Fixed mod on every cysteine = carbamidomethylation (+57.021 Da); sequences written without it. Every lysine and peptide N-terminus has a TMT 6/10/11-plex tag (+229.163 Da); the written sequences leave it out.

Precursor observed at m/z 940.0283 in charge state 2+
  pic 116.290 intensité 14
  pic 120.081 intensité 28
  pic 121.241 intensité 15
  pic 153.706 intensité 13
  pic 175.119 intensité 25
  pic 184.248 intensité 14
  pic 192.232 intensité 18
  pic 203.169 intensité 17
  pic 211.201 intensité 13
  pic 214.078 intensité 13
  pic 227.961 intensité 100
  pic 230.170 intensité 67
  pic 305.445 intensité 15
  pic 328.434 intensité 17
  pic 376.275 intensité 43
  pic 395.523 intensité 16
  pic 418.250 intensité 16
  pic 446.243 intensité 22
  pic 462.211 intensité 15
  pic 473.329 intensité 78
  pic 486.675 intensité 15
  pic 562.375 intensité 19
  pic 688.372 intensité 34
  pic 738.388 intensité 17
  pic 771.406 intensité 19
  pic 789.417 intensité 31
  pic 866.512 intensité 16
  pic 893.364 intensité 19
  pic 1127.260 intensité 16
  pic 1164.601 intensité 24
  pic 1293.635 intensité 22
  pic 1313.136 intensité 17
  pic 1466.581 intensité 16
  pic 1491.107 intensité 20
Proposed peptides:
1. SELETIFDELPK [high]
Modified residues: only the fixed ones; Cleavages seen: 7 of 11; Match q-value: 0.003
Peak assignments: 376.28 y1, 473.33 y2, 446.24 b2, 688.37 b4, 789.42 b5, 1164.60 b8, 1293.64 b9, 771.41 b5-H2O, 418.25 a2, 120.08 immonium F, 230.17 tag ion

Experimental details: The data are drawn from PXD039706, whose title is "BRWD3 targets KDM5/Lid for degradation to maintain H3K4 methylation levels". Organism: Drosophila melanogaster. Conditions of this sample: material: embryos; time: 18-24 h after egg laying; extract: anti-HA immunoprecipitation; mixed conditions: BRWD3-HA IP and Oregon-R control IP, 3 replicates each. Cleaved with trypsin. Acquisition details: instrument Orbitrap Fusion, fragmentation HCD.